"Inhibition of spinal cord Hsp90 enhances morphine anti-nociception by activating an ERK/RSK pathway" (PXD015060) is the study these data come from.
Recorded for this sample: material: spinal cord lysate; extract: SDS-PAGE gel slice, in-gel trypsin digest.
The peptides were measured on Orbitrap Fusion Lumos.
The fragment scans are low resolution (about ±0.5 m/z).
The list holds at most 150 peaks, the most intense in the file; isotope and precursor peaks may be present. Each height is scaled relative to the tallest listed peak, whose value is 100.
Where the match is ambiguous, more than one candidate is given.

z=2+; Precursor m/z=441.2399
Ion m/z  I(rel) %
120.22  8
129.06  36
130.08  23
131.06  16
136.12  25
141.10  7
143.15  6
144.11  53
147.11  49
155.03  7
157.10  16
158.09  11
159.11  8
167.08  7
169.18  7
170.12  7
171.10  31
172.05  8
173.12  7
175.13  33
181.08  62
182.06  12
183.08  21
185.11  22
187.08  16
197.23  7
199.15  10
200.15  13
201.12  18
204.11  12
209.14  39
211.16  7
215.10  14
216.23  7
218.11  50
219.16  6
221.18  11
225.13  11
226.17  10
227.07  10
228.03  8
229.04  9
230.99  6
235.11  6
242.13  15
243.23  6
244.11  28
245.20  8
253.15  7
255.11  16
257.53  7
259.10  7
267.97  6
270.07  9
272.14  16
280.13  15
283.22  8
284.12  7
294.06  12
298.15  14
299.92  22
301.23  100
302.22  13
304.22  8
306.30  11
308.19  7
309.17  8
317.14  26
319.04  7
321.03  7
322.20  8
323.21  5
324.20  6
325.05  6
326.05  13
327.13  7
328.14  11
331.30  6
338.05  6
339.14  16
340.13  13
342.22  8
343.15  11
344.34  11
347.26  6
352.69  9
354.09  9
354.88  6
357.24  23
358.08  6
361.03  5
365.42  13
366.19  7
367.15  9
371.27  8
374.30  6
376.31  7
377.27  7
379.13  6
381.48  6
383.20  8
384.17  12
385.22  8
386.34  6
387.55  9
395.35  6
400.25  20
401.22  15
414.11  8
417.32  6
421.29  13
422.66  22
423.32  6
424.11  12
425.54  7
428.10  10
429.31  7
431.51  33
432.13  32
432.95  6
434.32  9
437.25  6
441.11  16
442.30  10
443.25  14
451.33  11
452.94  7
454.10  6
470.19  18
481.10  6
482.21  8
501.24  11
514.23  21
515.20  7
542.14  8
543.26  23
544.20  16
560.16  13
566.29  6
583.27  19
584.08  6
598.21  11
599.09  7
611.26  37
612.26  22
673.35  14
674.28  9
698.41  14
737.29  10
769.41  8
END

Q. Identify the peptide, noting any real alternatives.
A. (-17.03)-QPLQDVAK - 0.99

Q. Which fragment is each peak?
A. 147.11 y1 | 218.11 y2 | 317.14 y3 | 673.35 y6 | 209.14 b2 | 322.20 b3 | 129.06 y1-18 | 200.15 y2-18 | 201.12 y2-17 | 304.22 b3-18 | 181.08 a2 | 294.06 a3

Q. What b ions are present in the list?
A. b2 and b3.